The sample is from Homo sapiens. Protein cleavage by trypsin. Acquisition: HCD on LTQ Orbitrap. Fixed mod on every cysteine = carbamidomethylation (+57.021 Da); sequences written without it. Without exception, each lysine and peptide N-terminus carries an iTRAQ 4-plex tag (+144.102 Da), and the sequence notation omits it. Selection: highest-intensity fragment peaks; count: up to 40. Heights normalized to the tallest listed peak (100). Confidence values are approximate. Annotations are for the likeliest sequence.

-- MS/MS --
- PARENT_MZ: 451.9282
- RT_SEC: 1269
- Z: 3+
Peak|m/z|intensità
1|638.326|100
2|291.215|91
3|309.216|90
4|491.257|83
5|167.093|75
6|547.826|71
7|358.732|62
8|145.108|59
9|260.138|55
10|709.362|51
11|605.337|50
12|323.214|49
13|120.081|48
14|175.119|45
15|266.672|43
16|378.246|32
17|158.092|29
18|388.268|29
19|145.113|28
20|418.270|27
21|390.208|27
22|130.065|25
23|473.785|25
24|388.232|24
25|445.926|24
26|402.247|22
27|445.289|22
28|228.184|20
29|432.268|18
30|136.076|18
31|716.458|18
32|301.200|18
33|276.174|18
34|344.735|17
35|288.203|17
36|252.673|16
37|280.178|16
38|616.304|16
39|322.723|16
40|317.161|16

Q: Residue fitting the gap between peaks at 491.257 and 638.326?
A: They sit 147.069 apart, and that matches phenylalanine (F) (residue mass 147.068).

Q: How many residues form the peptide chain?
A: Number of residues: 9.

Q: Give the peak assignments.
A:
y5 638.326
y4 491.257
y8²⁺ 547.826
b4²⁺ 358.732
whole tag 145.108
b1 260.138
y6 709.362
b3²⁺ 323.214
imm(F) 120.081
y1 175.119
b2²⁺ 266.672
y1-NH3 158.092
y3 390.208
b6-H2O²⁺ 473.785
precursor-H2O³⁺ 445.926
b5²⁺ 432.268
b4 716.458

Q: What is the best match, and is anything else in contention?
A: DKLAFTQSR
Confidence: almost certain, 99%

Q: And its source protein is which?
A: Laminin subunit alpha-4 (LAMA4, Q16363), residues 1038 to 1046.

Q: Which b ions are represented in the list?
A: b1, b2, b3, b4 and b5.

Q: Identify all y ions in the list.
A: y1, y3, y4, y5, y6 and y8.